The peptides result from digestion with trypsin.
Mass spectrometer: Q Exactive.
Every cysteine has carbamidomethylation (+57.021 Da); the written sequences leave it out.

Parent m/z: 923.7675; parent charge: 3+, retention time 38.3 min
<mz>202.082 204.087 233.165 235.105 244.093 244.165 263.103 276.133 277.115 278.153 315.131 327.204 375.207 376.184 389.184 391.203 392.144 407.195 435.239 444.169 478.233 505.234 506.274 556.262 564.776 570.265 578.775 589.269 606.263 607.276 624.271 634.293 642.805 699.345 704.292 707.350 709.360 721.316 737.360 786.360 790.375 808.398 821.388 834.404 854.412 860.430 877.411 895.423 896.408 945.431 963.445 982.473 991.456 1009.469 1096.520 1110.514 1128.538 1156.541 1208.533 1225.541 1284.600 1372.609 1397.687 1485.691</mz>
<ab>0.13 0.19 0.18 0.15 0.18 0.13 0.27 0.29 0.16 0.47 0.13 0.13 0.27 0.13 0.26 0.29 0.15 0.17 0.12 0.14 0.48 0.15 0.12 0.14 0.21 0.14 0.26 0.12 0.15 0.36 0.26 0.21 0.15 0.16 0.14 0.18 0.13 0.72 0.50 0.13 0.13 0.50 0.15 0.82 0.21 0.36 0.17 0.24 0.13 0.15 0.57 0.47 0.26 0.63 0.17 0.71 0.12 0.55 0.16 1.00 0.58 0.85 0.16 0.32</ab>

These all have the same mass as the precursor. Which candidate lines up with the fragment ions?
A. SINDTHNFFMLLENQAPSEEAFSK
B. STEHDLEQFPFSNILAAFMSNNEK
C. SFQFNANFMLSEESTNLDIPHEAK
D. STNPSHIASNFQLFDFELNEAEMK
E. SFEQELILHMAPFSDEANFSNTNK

D, which is STNPSHIASNFQLFDFELNEAEMK. Matched b and y fragment ions: 0 for A, 0 for B, 2 for C, 23 for D and 2 for E.

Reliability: near certain
Marked peaks:
mz,ion
278.153,y2
407.195,y3
478.233,y4
607.276,y5
721.316,y6
834.404,y7
963.445,y8
1110.514,y9
1225.541,y10
1372.609,y11
1485.691,y12
624.271,b6
737.360,b7
808.398,b8
895.423,b9
1009.469,b10
505.234,b10²⁺
1156.541,b11
578.775,b11²⁺
1284.600,b12
642.805,b12²⁺
1397.687,b13
699.345,b13²⁺
389.184,y3-H2O
589.269,y5-H2O
704.292,y6-NH3
945.431,y8-H2O
606.263,b6-H2O
790.375,b8-H2O
877.411,b9-H2O
991.456,b10-H2O
570.265,b11-NH3²⁺
634.293,b12-NH3²⁺
821.388,b15-H2O²⁺
709.360,a7
1128.538,a11
202.082,int. SN
244.093,int. NE
263.103,int. FD
276.133,int. FQ
315.131,int. NEA
376.184,int. LFD
392.144,int. DFE
444.169,int. NEAE
506.274,int. PSHIA